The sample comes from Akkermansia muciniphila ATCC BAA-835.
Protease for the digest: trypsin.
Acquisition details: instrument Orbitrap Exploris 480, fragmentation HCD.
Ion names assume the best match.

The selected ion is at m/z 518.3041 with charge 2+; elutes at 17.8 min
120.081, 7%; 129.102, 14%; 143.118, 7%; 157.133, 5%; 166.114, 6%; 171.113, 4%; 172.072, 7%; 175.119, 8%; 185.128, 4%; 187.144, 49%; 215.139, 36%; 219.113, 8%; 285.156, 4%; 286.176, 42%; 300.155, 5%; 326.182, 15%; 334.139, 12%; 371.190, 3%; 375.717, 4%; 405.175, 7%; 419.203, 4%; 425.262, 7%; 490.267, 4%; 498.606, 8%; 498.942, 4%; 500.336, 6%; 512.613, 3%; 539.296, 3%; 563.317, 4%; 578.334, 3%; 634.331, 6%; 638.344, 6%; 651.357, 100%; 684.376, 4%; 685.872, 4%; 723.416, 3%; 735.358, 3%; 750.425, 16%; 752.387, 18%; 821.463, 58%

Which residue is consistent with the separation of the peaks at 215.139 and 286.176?
That is a gap of 71.037, so it matches alanine (A) (residue mass 71.037).

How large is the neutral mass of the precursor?
1034.594 Da, the result of (m/z minus 1.00728) times 2.

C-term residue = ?
R (arginine).

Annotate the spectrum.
[(175.119, "y1"), (425.262, "y3"), (651.357, "y5"), (326.182, "y5(2+)"), (750.425, "y6"), (375.717, "y6(2+)"), (821.463, "y7"), (215.139, "b2"), (286.176, "b3"), (634.331, "y5-NH3"), (187.144, "a2"), (143.118, "internal AV-CO"), (157.133, "internal LA-CO"), (171.113, "internal AV"), (185.128, "internal LA")]

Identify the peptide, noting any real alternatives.
TLAVPEHLR [confident]